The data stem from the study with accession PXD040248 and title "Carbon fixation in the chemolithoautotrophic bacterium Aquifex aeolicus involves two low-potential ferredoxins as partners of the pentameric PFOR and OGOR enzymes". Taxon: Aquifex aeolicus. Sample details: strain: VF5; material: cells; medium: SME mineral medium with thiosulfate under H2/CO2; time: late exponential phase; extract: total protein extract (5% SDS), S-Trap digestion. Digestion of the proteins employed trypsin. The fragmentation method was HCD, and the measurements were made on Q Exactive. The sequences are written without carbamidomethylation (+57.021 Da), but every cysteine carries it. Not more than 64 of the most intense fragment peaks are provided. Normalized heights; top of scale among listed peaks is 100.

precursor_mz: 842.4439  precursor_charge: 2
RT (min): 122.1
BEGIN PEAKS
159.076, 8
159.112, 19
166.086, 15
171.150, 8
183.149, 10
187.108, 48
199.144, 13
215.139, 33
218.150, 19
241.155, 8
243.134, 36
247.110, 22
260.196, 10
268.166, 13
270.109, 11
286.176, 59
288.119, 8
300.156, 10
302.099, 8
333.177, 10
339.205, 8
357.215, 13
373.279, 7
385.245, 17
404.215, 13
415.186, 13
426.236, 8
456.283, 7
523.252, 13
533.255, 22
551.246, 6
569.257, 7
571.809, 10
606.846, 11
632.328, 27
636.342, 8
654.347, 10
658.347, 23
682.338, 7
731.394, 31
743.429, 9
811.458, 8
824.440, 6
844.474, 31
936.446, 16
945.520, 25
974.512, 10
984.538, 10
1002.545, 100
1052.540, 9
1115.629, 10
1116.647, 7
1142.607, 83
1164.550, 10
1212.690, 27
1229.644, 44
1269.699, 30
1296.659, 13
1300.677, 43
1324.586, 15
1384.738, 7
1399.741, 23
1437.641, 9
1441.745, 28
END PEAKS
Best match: IEGDGPIGTIVVEADAK (confidence 0.99)
Modifications: none | Elemental formula: C73H122N18O27 | Theoretical neutral mass: 1682.8727 Da | Precursor mass error: +0.3 ppm | Explained intensity: 49% | Bond coverage: 14 of 16 | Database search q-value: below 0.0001 | Source protein: 33 kDa chaperonin (hslO, O67810) | Residues: 88-104 | Species: Aquifex aeolicus
Ion assignments: 159.076 is int GT, 171.150 is int VV-CO, 199.144 is int VV, 215.139 is a2, 218.150 is y2, 243.134 is b2, 268.166 is int GPI, 270.109 is int DGP, 300.156 is b3, 302.099 is int EGD, 333.177 is y3, 404.215 is y4, 415.186 is b4, 533.255 is y5, 551.246 is b6-H2O, 569.257 is b6, 606.846 is y12^2, 632.328 is y6, 654.347 is a7, 682.338 is b7, 731.394 is y7, 844.474 is y8, 945.520 is y9, 984.538 is y10-H2O, 1002.545 is y10, 1115.629 is y11, 1212.690 is y12, 1269.699 is y13, 1384.738 is y14, 1441.745 is y15
Likely also present: SVVVASPAYTSSYLLK/2 at m/z 842.96, with 187.108 is b2, 260.196 is y2, 286.176 is b3, 373.279 is y3, 385.245 is b4, 456.283 is b5, 811.458 is y7, 1142.607 is y10, 1229.644 is y11, 1300.677 is y12, 1399.741 is y13